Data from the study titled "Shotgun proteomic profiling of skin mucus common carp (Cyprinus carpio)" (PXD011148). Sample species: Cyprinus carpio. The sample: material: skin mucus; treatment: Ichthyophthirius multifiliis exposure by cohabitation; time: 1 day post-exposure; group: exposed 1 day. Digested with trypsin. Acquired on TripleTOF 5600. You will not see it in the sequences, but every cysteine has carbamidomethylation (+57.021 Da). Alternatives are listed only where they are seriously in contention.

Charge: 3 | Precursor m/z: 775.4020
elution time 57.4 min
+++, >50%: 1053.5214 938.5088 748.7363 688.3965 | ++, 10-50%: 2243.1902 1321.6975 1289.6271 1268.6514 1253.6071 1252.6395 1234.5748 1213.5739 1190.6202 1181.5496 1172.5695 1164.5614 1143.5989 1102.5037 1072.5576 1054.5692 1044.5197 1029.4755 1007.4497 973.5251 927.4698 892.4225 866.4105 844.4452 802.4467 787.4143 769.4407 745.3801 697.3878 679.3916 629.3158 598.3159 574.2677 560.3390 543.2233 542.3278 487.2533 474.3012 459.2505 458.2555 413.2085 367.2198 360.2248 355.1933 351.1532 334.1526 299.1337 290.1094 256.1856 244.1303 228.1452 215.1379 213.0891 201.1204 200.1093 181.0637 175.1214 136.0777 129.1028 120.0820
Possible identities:
1. VGSPEKVFVEAQDYSGASLNVK - 0.99
PTMs: none
Chemical formula: C103H162N26O35
Calculated mass: 2323.1696 Da
Precursor mass error: +6.3 ppm
Explained intensity: 43%
Observed mass: 2323.184 Da
Order not shown by the fragments: V1-S3, P4-K6, V9-E10, Y14-S15, G16-A17, S18-L19, N20-K22
Peak labels: 360.2248 y_3; 560.3390 y_5; 688.3965 y_7; 938.5088 y_9; 1053.5214 y_10; 1252.6395 y_12; 244.1303 b_3; 598.3159 b_6; 697.3878 b_7; 844.4452 b_8; 1072.5576 b_10; 1143.5989 b_11; 542.3278 y_5-H2O; 1164.5614 y_11-NH3; 1054.5692 b_10-H2O; 129.1028 a_2; 120.0820 imm. F; 136.0777 imm. Y